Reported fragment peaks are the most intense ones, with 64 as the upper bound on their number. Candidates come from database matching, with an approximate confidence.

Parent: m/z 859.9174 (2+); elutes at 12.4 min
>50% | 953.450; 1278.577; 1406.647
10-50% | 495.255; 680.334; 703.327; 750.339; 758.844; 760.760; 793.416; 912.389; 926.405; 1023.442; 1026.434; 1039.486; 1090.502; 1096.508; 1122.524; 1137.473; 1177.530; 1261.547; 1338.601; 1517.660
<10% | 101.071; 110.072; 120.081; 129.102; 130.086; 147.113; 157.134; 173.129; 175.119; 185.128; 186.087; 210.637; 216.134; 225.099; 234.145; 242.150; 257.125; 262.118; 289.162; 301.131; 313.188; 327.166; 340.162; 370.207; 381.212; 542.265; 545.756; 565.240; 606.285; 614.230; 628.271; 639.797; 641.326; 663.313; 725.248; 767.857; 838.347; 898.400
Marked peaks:
1406.647 y13
1278.577 y11
953.450 y8
1177.530 y10
1090.502 y9
758.844 y14-H2O++
1338.601 b13
680.334 y6
1517.660 y14-NH3
1261.547 y11-NH3
1039.486 b10
793.416 y7
926.405 b9
1096.508 b11
495.255 y4
639.797 y11++
157.134 a2
545.756 y9++
767.857 y14++
234.145 y2
381.212 y3
370.207 b4
606.285 y5-NH3
663.313 y6-NH3
313.188 b3
185.128 b2
129.102 y1-H2O
101.071 imm(Q)
186.087 internal QG
147.113 y1
242.150 internal IQ
225.099 internal SH
257.125 internal QGA
262.118 internal NF
110.072 imm(H)
120.081 imm(F)
216.134 y2-H2O
130.086 y1-NH3
Shortlist:
1. AIQGATSHC[+57.0215]LGQNFSK 99%
PTMs: carbamidomethylation on C9 | Calculated monoisotopic mass: 1717.8206 Da | Precursor mass error: -0.2 ppm | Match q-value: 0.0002 | Observed mass: 1717.820 Da

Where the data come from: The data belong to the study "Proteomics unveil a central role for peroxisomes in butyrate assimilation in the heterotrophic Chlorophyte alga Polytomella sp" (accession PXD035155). The sample was taken from Polytomella sp. SAG 198.80. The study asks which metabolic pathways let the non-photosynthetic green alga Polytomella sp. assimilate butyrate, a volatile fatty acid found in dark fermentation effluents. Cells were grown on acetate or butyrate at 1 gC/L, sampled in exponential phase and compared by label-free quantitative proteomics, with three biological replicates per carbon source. Sample conditions: strain: SAG 198.80; material: cells; medium: HBP medium with butyrate (1 gC/L); time: exponential growth phase. The peptides result from digestion with trypsin. MS used: Q Exactive HF.